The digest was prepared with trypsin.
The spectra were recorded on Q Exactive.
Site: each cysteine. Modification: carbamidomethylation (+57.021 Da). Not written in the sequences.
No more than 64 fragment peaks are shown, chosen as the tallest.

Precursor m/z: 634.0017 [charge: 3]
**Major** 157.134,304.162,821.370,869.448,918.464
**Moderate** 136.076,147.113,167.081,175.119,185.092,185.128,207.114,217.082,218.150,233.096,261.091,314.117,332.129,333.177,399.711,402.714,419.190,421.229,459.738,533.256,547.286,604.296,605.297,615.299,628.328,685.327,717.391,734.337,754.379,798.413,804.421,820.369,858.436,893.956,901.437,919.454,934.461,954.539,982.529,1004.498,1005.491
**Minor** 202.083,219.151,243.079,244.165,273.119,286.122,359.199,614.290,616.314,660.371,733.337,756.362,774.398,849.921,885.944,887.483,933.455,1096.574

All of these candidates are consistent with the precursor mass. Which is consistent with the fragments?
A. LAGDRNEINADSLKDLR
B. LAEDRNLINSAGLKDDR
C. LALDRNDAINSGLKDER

C, which is LALDRNDAINSGLKDER.

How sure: 99%
Fragment ions: {"175.12": "y1", "304.16": "y2", "419.19": "y3", "547.29": "y4", "660.37": "y5", "717.39": "y6", "359.20": "y6^2", "804.42": "y7", "402.71": "y7^2", "918.46": "y8", "459.74": "y8^2", "858.44": "y15^2", "893.96": "y16^2", "185.13": "b2", "798.41": "b7", "399.71": "b7^2", "869.45": "b8", "982.53": "b9", "1096.57": "b10", "901.44": "y8-NH3", "849.92": "y15-NH3^2", "157.13": "a2", "954.54": "a9", "628.33": "precursor-NH3^3", "202.08": "NS internal"}